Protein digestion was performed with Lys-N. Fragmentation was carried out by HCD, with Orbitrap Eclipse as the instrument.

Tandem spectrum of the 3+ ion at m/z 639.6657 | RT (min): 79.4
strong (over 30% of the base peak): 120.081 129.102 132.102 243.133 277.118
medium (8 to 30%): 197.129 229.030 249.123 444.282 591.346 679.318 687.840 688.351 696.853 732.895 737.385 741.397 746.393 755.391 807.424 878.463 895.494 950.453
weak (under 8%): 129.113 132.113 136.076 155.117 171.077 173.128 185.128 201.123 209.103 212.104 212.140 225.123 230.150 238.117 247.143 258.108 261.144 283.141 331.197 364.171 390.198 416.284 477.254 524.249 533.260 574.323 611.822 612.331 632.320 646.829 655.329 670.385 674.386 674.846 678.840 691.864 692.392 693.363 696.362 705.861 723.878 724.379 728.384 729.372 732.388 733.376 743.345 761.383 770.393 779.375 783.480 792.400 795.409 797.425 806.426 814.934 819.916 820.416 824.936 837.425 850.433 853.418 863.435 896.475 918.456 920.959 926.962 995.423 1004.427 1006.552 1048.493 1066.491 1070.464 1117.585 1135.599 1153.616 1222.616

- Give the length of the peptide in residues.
  The peptide has 17 residues.

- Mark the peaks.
  132.10 is y1 | 261.14 is y2 | 230.15 is b2 | 331.20 is b3 | 444.28 is b4 | 591.35 is b5 | 692.39 is b6 | 807.42 is b7 | 878.46 is b8 | 1006.55 is b9 | 1135.60 is b10 | 1222.62 is b11 | 611.82 is b11 2+ | 655.33 is b12 2+ | 705.86 is b13 2+ | 755.39 is b14 2+ | 243.13 is y2-H2O | 390.20 is y3-H2O | 212.14 is b2-H2O | 574.32 is b5-NH3 | 674.39 is b6-H2O | 1117.59 is b10-H2O | 646.83 is b12-NH3 2+ | 696.85 is b13-H2O 2+ | 746.39 is b14-H2O 2+ | 819.92 is b15-H2O 2+ | 820.42 is b15-NH3 2+ | 416.28 is a4 | 173.13 is internal TV-CO | 201.12 is internal TV | 247.14 is internal VF | 249.12 is internal FT | 277.12 is internal FE | 120.08 is imm. F

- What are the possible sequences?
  {"KTTIFTDAKESSTVFEL": 0.99}